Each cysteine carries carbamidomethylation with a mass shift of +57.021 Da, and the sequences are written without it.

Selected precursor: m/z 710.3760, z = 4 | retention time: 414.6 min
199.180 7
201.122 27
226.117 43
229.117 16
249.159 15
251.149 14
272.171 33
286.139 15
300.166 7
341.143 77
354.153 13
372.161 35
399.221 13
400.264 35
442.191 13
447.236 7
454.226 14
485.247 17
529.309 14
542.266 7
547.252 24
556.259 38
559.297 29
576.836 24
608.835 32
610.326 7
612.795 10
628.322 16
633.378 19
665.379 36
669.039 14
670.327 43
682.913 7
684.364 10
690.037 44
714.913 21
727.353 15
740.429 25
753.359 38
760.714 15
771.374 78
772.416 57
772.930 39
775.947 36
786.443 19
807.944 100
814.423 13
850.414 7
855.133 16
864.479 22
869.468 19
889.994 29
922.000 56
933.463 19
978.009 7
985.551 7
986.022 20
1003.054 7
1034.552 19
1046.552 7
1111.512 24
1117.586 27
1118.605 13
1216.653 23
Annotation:
272.171	y2 +PR
400.264	y3 +K
529.309	y4 +E
786.443	y6 +KE
933.463	y7 +M[Oxidation]
1046.552	y8 +L
1117.586	y9 +A
559.297	y9^2
1216.653	y10 +V
608.835	y10^2
665.379	y11^2 +I
714.913	y12^2 +V
772.416	y13^2 +D
807.944	y14^2 +A
864.479	y15^2 +I
922.000	y16^2 +D
986.022	y17^2 +Q
1034.552	y18^2 +P
690.037	y18^3
372.161	b3 +FSH
485.247	b4 +L
542.266	b5 +G
670.327	b6 +Q
771.374	b7 +T
1111.512	b10 +PQD
556.259	b10^2
612.795	b11^2 +I
576.836	y10-CH4SO^2
633.378	y11-CH4SO^2
682.913	y12-CH4SO^2
740.429	y13-CH4SO^2
775.947	y14-CH4SO^2
889.994	y16-CH4SO^2
354.153	b3-H2O
753.359	b7-H2O
850.414	b8-H2O
547.252	b10-H2O^2
201.122	int DI-CO
226.117	int PQ
229.117	int DI
251.149	int HL
286.139	int ADV
341.143	int PQD
399.221	int IADV
442.191	int TPQD
454.226	int PQDI
Suggested sequence: FSHLGQTPQDIADVIVALM[Oxidation]KEEKPR
ID confidence: 0.99
Other contenders: none
Mods: oxidation on M19
Chemical formula: C125H204N34O39S
Mass error: +0.1 ppm
Bonds covered: 20 of 24
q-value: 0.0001
Protein: Retinol dehydrogenase 8 (TRIADDRAFT_63470, B3RJC7)
Residues the ladder does not order: F1-H3, K20-E21, P24-R25

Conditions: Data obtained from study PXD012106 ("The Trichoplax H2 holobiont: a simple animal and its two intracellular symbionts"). Sample from Trichoplax sp. H2. Sample conditions: material: whole animals. Proteins were cut into peptides with trypsin. How were the spectra acquired? On Q Exactive, using HCD.